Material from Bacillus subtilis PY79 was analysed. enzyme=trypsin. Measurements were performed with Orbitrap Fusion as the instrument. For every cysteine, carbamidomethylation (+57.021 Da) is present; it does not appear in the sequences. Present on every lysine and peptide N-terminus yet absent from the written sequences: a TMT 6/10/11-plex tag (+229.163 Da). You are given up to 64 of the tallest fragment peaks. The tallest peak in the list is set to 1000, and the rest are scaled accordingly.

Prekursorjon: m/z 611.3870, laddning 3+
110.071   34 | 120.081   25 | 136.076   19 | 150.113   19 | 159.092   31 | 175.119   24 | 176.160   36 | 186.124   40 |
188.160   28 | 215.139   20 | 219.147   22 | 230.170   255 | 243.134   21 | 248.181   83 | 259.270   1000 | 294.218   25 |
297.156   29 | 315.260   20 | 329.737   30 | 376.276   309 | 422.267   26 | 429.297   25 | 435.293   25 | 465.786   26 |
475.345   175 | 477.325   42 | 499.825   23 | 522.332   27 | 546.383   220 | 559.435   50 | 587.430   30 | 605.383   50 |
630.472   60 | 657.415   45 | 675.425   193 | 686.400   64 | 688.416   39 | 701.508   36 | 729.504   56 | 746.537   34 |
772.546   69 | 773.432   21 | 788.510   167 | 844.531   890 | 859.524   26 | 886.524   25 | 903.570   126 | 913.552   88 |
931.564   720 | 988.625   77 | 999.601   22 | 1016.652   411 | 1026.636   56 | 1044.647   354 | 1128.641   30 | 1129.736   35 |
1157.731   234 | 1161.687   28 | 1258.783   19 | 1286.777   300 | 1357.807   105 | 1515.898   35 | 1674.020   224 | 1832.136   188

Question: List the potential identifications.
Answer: KAADSILEAVK
Confidence in the match: 99%

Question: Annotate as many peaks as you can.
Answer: LE-CO internal at 215.139, tag ion at 230.170, LE internal at 243.134, b1^2 at 294.218, b2^2 at 329.737, y1 at 376.276, y2 at 475.345, y3 at 546.383, a1 at 559.435, b1 at 587.430, parent-H2O^3 at 605.383, a2 at 630.472, y4-H2O at 657.415, y4 at 675.425, a3 at 701.508, b3 at 729.504, y5 at 788.510, b4 at 844.531, a5 at 903.570, b5-H2O at 913.552, b5 at 931.564, y7 at 988.625, a6 at 1016.652, b6-H2O at 1026.636, b6 at 1044.647, a7 at 1129.736, b7 at 1157.731, a8 at 1258.783, b8 at 1286.777, b9 at 1357.807